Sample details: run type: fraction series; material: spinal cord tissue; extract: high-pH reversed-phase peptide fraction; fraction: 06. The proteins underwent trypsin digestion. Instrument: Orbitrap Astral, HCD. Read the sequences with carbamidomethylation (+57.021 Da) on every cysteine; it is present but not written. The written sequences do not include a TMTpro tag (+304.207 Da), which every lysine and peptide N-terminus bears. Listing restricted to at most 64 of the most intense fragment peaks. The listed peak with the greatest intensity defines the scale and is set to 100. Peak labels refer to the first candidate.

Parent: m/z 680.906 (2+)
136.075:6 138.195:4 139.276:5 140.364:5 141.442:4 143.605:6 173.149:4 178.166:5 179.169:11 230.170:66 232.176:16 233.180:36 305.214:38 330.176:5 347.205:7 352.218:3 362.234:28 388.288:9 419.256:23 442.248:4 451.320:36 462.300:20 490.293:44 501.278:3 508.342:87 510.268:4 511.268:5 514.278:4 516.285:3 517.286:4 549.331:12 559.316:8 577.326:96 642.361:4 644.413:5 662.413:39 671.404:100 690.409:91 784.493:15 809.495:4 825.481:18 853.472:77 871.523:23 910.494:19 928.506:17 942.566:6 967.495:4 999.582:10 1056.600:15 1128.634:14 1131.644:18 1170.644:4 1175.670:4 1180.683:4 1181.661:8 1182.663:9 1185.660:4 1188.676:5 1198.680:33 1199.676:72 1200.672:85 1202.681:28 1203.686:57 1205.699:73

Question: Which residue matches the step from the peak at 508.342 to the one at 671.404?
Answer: The spacing of 163.062 matches tyrosine (Y), whose residue mass is 163.063.

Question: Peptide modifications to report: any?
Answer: None to report.

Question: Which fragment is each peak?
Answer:
451.320  y1 +K
508.342  y2 +G
671.404  y3 +Y
784.493  y4 +I
871.523  y5 +S
942.566  y6 +A
999.582  y7 +G
362.234  b1 +G
419.256  b2 +G
490.293  b3 +A
577.326  b4 +S
690.409  b5 +I
853.472  b6 +Y
910.494  b7 +G
559.316  b4-H2O
462.300  a3
549.331  a4
662.413  a5
825.481  a6
136.075  immonium Y
305.214  tag ion

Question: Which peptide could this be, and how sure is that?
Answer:
* GGASIYGK [very strong]

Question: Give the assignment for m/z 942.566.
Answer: The ion y6 gives the peak at m/z 942.566; it corresponds to the last 6 residues (ASIYGK), charge 1+.